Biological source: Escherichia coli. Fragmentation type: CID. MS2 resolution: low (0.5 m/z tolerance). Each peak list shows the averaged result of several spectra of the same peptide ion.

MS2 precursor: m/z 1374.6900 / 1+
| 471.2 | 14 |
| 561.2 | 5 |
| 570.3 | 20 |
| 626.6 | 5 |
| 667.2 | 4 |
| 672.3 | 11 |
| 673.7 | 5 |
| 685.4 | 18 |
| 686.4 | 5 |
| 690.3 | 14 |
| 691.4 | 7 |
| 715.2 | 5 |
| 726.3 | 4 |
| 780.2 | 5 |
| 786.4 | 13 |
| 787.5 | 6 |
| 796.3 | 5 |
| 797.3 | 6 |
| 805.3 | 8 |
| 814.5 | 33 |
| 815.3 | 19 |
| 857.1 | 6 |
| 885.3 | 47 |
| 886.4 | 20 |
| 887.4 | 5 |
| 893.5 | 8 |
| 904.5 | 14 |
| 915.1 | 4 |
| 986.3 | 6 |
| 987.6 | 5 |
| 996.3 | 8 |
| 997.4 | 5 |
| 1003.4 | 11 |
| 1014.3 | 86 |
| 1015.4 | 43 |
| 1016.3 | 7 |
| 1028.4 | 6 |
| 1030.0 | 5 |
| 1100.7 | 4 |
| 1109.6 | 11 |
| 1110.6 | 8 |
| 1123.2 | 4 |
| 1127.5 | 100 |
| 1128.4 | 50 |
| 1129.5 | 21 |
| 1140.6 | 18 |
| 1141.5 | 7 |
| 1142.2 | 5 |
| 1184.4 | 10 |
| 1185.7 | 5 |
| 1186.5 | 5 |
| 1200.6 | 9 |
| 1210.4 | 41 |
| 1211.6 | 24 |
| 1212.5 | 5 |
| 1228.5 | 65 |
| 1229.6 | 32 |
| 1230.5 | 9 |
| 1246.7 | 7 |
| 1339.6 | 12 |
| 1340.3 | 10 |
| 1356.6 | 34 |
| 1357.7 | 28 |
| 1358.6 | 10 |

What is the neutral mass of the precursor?
Neutral mass: 1373.683 Da; formula: (m/z − 1.00728) × 1.

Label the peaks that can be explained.
y6 690.3, y7 805.3, y8 904.5, y9 1003.4, y10 1140.6, b4 471.2, b5 570.3, b6 685.4, b7 814.5, b8 885.3, b9 1014.3, b10 1127.5, b11 1228.5, y6-H2O 672.3, b7-H2O 796.3, b9-H2O 996.3, b10-H2O 1109.6, b11-H2O 1210.4, a7 786.4, a11 1200.6, precursor-H2O 1356.6, b6 isotope 686.4, y6 isotope 691.4, b9-H2O isotope 997.4, b9 isotope 1015.4, b10-H2O isotope 1110.6, b10 isotope 1128.4, y10 isotope 1141.5, b11-H2O isotope 1211.6, b11 isotope 1229.6

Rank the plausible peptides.
AYHVVDEAELTK, 99%

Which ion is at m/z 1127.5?
m/z 1127.5 is labelled b10, which refers to the first 10 residues (AYHVVDEAEL), charge 1+.

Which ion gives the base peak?
Peak at m/z 1127.5, assigned b10: the first 10 residues (AYHVVDEAEL), charge 1+.

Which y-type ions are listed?
y6, y7, y8, y9 and y10.